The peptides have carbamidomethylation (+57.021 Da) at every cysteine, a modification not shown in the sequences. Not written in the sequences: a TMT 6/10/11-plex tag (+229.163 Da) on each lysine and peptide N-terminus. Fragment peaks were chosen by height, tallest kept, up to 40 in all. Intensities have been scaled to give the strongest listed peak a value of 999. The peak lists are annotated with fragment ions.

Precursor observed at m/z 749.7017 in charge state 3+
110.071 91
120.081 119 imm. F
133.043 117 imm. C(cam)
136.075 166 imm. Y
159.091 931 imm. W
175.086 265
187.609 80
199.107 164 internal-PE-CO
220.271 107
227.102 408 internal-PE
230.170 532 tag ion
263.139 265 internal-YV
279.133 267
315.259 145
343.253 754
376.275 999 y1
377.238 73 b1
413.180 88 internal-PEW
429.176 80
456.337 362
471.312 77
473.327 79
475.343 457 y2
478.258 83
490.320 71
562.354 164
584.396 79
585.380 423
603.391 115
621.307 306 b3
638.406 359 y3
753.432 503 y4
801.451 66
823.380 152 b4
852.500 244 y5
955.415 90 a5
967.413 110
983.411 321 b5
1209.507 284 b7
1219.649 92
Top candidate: FEDW(+15.99)CPEWVDYVK (90%)
PTMs: oxidation on W4
Molecular formula: C100[13C]8H149N19[15N]2O29S
Mass error: +3.2 ppm
Share of listed intensity explained: 65%
Species: Oceanidesulfovibrio marinus
Neutral mass: 2246.083 Da
Stretches of unproven order: E2-D3, P6-E7

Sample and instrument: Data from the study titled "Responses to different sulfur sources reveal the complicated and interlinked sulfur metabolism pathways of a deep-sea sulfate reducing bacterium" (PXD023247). Source species: Oceanidesulfovibrio marinus. Recorded for this sample: run type: fraction series; strain: CS1; material: cells. The digesting enzyme was trypsin. Acquisition details: instrument Q Exactive Plus, fragmentation HCD.